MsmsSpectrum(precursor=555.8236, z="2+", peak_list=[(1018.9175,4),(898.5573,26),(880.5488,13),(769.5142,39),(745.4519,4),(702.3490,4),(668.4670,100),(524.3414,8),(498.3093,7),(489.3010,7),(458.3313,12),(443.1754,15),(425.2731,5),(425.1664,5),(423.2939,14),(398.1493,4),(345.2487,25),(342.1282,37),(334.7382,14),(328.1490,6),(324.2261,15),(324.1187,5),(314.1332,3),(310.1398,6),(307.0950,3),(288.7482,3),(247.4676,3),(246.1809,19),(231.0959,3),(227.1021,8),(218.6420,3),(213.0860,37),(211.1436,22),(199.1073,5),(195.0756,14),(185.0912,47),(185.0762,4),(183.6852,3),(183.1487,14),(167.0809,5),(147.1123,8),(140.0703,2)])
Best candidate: DPETPIIVVK
Estimated confidence: high
Elemental formula: C51H87N11O16
Theoretical neutral mass: 1109.6332 Da
Source protein: Villin-1 (VIL1, P09327)
Residues: 690-699
Organism: Homo sapiens
Residues whose order the peaks leave open: P5-I6
Annotation: [(147.1123, "y1"), (246.1809, "y2"), (345.2487, "y3"), (458.3313, "y4"), (668.4670, "y6"), (334.7382, "y6++"), (769.5142, "y7"), (898.5573, "y8"), (498.3093, "y9++"), (213.0860, "b2"), (342.1282, "b3"), (443.1754, "b4"), (880.5488, "y8-H2O"), (489.3010, "y9-H2O++"), (195.0756, "b2-H2O"), (324.1187, "b3-H2O"), (425.1664, "b4-H2O"), (185.0912, "a2"), (314.1332, "a3"), (183.1487, "int. PI-CO"), (199.1073, "int. TP"), (211.1436, "int. PI"), (227.1021, "int. PE"), (231.0959, "int. ET"), (310.1398, "int. PET-H2O"), (324.2261, "int. PII"), (328.1490, "int. PET"), (423.2939, "int. PIIV"), (425.2731, "int. TPII")]

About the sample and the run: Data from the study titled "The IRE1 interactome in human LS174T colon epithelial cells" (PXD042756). Sample species: Homo sapiens. Sample details: strain: LS174T; material: colon epithelial cell line. The proteins had been digested by trypsin. Mass spectrometer: Q Exactive. Where isotope peaks gave a fragment's charge, it was converted to its singly charged m/z.